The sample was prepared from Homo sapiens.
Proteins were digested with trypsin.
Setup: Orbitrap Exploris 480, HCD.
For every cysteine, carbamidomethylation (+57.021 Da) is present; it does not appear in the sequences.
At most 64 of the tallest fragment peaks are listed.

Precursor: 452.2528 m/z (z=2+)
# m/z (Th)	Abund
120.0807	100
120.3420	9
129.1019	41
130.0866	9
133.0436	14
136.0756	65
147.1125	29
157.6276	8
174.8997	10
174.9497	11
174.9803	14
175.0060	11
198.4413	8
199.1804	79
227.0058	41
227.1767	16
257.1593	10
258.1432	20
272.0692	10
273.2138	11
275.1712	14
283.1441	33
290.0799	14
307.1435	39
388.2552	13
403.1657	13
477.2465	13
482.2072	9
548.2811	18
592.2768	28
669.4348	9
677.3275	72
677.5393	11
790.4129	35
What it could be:
* LLECLQK 99%
Molecular formula: C39H70N10O12S; Precursor mass error: +1.7 ppm; Bonds covered: 6 of 6; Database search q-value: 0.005; Source protein: Probable ATP-dependent RNA helicase DDX41 (DDX41, Q9UJV9); Observed mass: 902.491 Da; Termini: one end was not made by the enzyme
Peak assignments: 199.18 (a2), 677.33 (y5), 129.10 (y1-H2O), 790.41 (y6), 147.11 (y1), 258.14 (y2-NH3), 548.28 (y4), 227.18 (b2), 133.04 (Imm-C(cam)), 275.17 (y2), 388.26 (y3), 403.17 (int. LEC), 257.16 (y2-H2O), 130.09 (y1-NH3)